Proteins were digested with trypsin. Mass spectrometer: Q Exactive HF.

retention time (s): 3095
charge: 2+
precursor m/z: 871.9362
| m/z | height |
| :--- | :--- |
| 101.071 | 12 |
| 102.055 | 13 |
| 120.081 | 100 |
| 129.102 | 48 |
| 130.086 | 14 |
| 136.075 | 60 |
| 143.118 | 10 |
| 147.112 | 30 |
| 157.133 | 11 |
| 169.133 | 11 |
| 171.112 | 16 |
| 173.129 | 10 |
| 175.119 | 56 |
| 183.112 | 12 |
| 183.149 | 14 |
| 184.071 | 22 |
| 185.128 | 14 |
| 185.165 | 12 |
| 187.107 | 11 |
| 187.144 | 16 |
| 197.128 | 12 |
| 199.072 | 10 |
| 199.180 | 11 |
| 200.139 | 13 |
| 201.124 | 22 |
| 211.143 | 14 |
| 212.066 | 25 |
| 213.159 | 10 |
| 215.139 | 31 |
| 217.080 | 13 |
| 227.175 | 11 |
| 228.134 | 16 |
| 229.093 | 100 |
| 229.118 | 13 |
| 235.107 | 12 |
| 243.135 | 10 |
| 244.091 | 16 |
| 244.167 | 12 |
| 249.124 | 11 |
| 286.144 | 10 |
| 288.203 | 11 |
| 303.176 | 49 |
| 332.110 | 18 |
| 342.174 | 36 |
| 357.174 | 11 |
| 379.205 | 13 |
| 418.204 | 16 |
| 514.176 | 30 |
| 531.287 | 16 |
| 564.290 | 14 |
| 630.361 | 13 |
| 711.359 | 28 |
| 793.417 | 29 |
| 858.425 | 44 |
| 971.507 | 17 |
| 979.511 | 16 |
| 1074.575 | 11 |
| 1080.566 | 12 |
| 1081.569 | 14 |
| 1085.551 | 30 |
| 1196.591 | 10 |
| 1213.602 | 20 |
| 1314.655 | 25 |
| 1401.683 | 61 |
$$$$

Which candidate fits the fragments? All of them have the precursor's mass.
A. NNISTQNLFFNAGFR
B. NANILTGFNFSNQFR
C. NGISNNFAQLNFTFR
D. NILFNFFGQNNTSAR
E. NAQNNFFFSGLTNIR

Pick A, NNISTQNLFFNAGFR. The b and y ions that match come to 12 for A, 2 for B, 1 for C, 2 for D and 2 for E.

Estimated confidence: 99%
Peak identities:
ion	m/z
immonium Q	101.071
immonium F	120.081
IS-CO internal	173.129
y1	175.119
IS-H2O internal	183.112
NI-CO internal	200.139
IS internal	201.124
b2-NH3	212.066
NI internal	228.134
b2	229.093
b3	342.174
y3	379.205
y5	564.290
y6	711.359
y7	858.425
y8	971.507
y9	1085.551
y10-NH3	1196.591
y10	1213.602
y11	1314.655
y12	1401.683